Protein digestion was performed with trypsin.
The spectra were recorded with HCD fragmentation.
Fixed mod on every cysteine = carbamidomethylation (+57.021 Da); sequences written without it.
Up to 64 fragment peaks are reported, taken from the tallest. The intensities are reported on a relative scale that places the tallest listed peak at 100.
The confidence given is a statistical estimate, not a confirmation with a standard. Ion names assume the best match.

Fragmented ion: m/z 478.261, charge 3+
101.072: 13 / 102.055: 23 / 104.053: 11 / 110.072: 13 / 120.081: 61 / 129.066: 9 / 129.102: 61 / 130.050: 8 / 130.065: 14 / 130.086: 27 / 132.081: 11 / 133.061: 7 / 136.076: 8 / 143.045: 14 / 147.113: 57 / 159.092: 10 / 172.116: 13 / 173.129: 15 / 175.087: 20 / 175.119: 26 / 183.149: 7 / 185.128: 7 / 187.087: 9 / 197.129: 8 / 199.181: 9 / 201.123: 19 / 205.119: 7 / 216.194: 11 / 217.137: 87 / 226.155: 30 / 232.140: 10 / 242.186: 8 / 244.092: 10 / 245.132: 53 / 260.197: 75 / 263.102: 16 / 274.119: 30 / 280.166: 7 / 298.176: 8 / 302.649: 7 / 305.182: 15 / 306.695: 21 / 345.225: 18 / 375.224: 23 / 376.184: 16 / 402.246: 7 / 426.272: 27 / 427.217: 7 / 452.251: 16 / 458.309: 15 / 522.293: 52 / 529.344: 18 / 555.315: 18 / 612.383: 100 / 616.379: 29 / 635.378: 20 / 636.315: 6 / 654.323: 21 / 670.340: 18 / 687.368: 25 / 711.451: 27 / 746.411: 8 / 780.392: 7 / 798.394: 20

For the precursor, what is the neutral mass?
By the relation M = (m/z − 1.00728) × 3, M is 1431.761 Da.

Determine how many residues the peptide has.
The peptide is 12 residues long.

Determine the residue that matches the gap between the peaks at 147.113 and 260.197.
The distance between the peaks is 113.084, which fits the residue mass of leucine or isoleucine (L/I), 113.084.

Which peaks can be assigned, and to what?
147.113 -> y_1 +K, 260.197 -> y_2 +L, 375.224 -> y_3 +D, 522.293 -> y_4 +F, 635.378 -> y_5 +L, 226.155 -> b_2 +KP, 426.272 -> b_4 +SL, 555.315 -> b_5 +E, 670.340 -> b_6 +D, 798.394 -> b_7 +Q, 129.102 -> y_1-H2O, 130.086 -> y_1-NH3, 242.186 -> y_2-H2O, 746.411 -> y_6-NH3, 780.392 -> b_7-H2O, 280.166 -> int PSL-H2O, 298.176 -> int PSL, 427.217 -> int PSLE, 101.072 -> immonium Q, 102.055 -> immonium E, 120.081 -> immonium F

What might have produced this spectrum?
KPSLEDQLFDLK
P(correct): 99%